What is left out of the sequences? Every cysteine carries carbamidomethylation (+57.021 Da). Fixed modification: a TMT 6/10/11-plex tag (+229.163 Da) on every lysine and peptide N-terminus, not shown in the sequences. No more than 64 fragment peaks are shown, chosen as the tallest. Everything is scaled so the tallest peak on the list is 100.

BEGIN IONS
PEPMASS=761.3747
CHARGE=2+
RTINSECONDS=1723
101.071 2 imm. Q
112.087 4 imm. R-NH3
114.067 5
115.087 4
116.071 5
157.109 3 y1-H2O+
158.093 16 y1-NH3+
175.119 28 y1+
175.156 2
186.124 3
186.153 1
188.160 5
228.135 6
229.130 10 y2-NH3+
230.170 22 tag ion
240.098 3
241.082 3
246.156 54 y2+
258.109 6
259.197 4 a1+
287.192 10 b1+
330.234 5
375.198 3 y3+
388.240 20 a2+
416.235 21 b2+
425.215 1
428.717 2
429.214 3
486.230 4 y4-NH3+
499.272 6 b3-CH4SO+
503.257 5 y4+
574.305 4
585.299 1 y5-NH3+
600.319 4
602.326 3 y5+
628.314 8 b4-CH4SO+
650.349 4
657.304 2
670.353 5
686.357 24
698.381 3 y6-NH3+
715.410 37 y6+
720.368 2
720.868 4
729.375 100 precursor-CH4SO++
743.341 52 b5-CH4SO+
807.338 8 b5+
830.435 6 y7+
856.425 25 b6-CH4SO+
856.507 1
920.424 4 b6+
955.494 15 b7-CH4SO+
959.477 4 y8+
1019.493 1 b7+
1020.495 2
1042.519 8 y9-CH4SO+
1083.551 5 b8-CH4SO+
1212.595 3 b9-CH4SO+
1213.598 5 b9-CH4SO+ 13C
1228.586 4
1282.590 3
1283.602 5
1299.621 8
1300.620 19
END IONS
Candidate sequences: {"GEM(ox)EDIVQEAR": "99%"}
Mods: oxidation on M3; Formula: C59[13C]4H105N16[15N]O24S; Mass error: +0.3 ppm; Matched intensity: 78%; Backbone bonds with an ion: 10 of 10; Neutral mass: 1520.735 Da; Termini: one end was not made by the enzyme; Residues whose order the peaks leave open: none

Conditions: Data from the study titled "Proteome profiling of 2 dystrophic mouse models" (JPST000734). Organism: Mus musculus. Sample details: strain: C57BL/6 background; material: tibialis anterior muscle; health: mixed: healthy and Duchenne muscular dystrophy models; multiplexed genotypes: wild type, mdx, mdx52 (3 mice each); fraction: IEF fraction 15. Peptides were produced with trypsin as the protease. Acquisition details: instrument Q Exactive, fragmentation HCD.